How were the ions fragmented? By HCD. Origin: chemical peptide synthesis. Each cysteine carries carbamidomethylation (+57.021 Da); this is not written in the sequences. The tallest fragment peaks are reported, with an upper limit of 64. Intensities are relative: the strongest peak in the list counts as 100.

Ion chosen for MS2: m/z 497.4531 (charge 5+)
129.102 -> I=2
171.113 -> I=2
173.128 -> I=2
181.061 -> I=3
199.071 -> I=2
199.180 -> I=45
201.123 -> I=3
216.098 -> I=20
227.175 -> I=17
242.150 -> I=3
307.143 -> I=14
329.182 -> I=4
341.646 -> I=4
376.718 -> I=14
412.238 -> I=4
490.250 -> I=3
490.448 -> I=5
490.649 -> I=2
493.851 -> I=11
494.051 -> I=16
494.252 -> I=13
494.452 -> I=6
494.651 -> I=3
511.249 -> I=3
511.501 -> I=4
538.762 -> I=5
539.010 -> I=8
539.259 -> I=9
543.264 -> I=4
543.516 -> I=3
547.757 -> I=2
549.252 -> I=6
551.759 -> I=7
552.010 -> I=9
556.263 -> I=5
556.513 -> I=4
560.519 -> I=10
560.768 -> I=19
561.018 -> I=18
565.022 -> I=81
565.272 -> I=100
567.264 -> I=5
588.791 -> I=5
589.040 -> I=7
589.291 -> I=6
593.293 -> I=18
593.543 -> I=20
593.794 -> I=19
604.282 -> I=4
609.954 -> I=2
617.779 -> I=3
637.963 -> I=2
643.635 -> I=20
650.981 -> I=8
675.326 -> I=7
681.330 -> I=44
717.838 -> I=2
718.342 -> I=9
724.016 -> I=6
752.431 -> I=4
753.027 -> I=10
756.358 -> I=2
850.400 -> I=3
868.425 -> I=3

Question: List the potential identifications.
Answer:
- LLSQLTQHQSIHTGEKPYDCK: almost certain, 99%

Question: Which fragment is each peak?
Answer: 129.102 is y1-H2O+ | 199.180 is a2+ | 227.175 is b2+ | 307.143 is y2+ | 329.182 is internal-LSQ | 341.646 is y5++ | 493.851 is parent-H2O^5 | 494.051 is parent-NH3^5 | 494.252 is parent-NH3^5 isotope | 494.452 is parent-NH3^5 2nd isotope | 494.651 is parent-NH3^5 3rd isotope | 549.252 is y9++ | 567.264 is y14+++ | 609.954 is y15+++ | 617.779 is y10++ | 643.635 is y16+++ | 681.330 is y17+++ | 717.838 is y12++ | 724.016 is y18+++ | 753.027 is y19+++ | 850.400 is y14++

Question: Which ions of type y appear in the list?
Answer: y2, y5, y9, y10, y12, y14, y15, y16, y17, y18 and y19.

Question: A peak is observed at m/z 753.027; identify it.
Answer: The ion observed at m/z 753.027 is y19+++. It represents the last 19 residues (SQLTQHQSIHTGEKPYDCK), charge 3+.